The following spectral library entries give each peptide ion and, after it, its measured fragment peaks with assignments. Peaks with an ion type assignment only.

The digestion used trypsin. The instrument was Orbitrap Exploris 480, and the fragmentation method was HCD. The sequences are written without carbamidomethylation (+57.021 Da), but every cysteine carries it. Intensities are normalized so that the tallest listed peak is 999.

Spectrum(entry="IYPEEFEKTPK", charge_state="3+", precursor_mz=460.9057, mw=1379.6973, productMz=[102.05, 120.08, 129.10, 130.09, 136.08, 147.11, 199.11, 227.10, 240.13, 244.16, 249.16, 258.14, 277.15, 356.15, 368.86, 552.78, 878.46, 1007.50], height=[128, 253, 638, 229, 999, 449, 222, 252, 122, 316, 678, 142, 140, 117, 112, 797, 200, 192], assignment=["immonium E", "immonium F", "y1-H2O", "y1-NH3", "immonium Y", "y1", "int TP", "int PE", "int EK-H2O", "y2", "a2", "int EK", "b2", "int PEE", "y9+++", "y9++", "y7", "y8"])
Confidence in the match: 0.99

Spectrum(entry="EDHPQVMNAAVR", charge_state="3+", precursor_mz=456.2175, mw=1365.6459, productMz=[104.05, 110.07, 175.12, 198.12, 226.12, 253.09, 274.19, 325.19, 345.22, 363.18, 416.26, 484.76, 493.27, 513.28, 530.30, 644.32, 661.34, 760.41, 888.47], height=[384, 383, 279, 87, 332, 109, 144, 100, 289, 135, 372, 92, 186, 108, 999, 97, 631, 334, 101], assignment=["immonium M", "immonium H", "y1", "int PQ-CO", "int PQ", "int DH", "y2", "int PQV", "y3", "int HPQ", "y4", "y9-NH3++", "y9++", "y5-NH3", "y5", "y6-NH3", "y6", "y7", "y8"])
Confidence in the match: 0.90

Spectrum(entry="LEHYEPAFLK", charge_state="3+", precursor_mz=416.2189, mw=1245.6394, productMz=[102.05, 110.07, 120.08, 129.10, 130.09, 136.08, 147.11, 260.20, 288.18, 316.17, 380.19, 407.27, 478.30, 575.35, 672.30], height=[461, 373, 885, 710, 348, 999, 646, 183, 156, 205, 287, 203, 198, 356, 277], assignment=["immonium E", "immonium H", "immonium F", "y1-H2O", "y1-NH3", "immonium Y", "y1", "y2", "y5++", "int PAF", "b3", "y3", "y4", "y5", "b5"])
Confidence in the match: 0.99

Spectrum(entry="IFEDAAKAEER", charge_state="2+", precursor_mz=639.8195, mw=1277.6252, productMz=[120.08, 175.12, 233.16, 249.12, 261.16, 277.12, 304.16, 316.11, 387.71, 390.20, 392.14, 433.20, 445.22, 463.18, 500.73, 504.24, 509.74, 583.28, 630.81, 632.33, 647.30, 703.37, 774.41, 889.44, 975.47, 1000.47, 1018.48, 1165.54], height=[267, 136, 752, 40, 401, 84, 243, 33, 80, 41, 94, 56, 180, 59, 105, 262, 436, 999, 101, 280, 35, 342, 330, 475, 83, 68, 875, 176], assignment=["immonium F", "y1", "a2", "int FE-CO", "b2", "int FE", "y2", "int EDA", "y7++", "b3", "int FED", "y3", "y8++", "int FEDA", "y9-H2O++", "y4", "y9++", "y10++", "parent-H2O++", "y5", "b6", "y6", "y7", "y8", "b9", "y9-H2O", "y9", "y10"])
Confidence in the match: 0.99